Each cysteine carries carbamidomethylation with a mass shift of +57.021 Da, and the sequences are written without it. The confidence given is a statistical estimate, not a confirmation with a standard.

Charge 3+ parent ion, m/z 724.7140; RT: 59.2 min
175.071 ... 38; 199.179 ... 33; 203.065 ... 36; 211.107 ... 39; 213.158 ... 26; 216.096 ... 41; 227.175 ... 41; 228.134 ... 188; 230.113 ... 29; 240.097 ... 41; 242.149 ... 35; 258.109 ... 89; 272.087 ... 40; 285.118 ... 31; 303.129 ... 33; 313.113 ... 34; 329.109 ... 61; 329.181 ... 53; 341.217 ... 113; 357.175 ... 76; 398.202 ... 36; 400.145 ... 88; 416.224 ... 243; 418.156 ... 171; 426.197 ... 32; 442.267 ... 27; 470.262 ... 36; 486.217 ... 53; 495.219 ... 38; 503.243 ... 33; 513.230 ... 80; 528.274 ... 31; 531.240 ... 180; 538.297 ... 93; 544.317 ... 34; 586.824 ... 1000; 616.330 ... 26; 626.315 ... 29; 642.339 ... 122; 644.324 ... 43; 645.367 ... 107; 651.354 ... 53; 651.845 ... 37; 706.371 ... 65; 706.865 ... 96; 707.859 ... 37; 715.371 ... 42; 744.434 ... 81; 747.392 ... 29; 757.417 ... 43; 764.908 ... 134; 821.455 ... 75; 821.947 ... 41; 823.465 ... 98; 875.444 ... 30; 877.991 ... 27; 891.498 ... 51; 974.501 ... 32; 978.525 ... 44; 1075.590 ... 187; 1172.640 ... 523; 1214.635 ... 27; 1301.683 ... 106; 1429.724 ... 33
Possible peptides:
#1 DSSGALIVQEPPSFVTKPGSR - 99%
Elemental formula: C95H154N26O32
Calculated mass: 2171.1222 Da
Matched intensity: 86%
Cleavages seen: 14 of 20
Organism: Mus musculus
Identified fragments: 175.071: a2 | 199.179: internal-LI-28 | 203.065: b2 | 213.158: internal-IV | 216.096: internal-SGA | 227.175: internal-LI | 228.134: internal-VQ | 230.113: internal-QE-28 | 240.097: internal-QE-18 | 242.149: internal-GAL | 258.109: internal-QE | 272.087: b3-18 | 303.129: internal-SSGA | 329.109: b4-18 | 329.181: internal-SGAL | 341.217: internal-IVQ | 357.175: internal-VQE | 400.145: b5-18 | 416.224: y4 | 418.156: b5 | 470.262: internal-IVQE | 503.243: a6 | 513.230: b6-18 | 531.240: b6 | 538.297: y10(2+) | 544.317: y5 | 586.824: y11(2+) | 616.330: a7 | 626.315: b7-18 | 642.339: y12-18(2+) | 644.324: b7 | 645.367: y6 | 706.371: y13-18(2+) | 706.865: y13-17(2+) | 715.371: y13(2+) | 744.434: y7 | 764.908: y14(2+) | 821.455: y15(2+) | 877.991: y16(2+) | 891.498: y8 | 978.525: y9 | 1075.590: y10 | 1172.640: y11 | 1301.683: y12

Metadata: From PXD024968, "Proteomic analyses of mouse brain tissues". The sample was sourced from Mus musculus. Peptides were produced with trypsin as the protease. Data were collected with HCD fragmentation on Q Exactive HF.